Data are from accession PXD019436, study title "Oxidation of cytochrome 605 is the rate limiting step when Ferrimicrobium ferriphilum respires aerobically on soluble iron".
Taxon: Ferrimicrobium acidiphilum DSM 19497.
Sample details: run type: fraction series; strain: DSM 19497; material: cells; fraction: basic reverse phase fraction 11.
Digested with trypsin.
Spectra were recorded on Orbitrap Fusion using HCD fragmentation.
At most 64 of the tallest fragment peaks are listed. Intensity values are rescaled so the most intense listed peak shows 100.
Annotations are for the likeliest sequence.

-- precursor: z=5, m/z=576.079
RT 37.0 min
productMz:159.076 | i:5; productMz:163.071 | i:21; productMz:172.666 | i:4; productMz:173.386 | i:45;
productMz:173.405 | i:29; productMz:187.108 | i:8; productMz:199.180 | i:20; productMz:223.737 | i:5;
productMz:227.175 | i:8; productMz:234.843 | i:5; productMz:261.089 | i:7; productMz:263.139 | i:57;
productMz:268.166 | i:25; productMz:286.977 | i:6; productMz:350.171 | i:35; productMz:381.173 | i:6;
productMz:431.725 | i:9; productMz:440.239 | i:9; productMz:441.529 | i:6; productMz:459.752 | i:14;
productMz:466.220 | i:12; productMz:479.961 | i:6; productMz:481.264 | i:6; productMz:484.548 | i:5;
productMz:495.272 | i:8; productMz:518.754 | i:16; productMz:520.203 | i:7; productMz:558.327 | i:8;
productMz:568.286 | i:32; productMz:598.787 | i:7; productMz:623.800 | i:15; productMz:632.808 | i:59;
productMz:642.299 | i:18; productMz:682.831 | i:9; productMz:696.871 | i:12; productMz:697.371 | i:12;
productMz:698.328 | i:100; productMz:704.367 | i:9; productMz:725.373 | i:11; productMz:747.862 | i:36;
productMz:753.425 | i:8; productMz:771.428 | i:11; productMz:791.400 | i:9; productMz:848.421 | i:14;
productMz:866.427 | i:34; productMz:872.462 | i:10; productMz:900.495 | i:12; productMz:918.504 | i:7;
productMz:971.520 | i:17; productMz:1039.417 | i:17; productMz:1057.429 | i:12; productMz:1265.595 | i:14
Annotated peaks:
440.239  y3+
725.373  y6+
431.725  y7++
518.754  y9++
568.286  y10++
632.808  y11++
698.328  y12++
747.862  y13++
227.175  b2+
598.787  b11++
642.299  b12++
623.800  y11-H2O++
1265.595  b12-H2O+
682.831  b13-H2O++
199.180  a2+
159.076  internal GT
187.108  internal SV
261.089  internal ME
Peptide matches:
* LLADMLHDGTESVVMEVSSHGIDQHR (probable)
PTMs: none
Chemical formula: C120H194N36O42S2
Calculated mass: 2875.3593 Da
Species: Ferrimicrobium acidiphilum
Stretches of unproven order: A3-E11, G21-D23, Q24-R26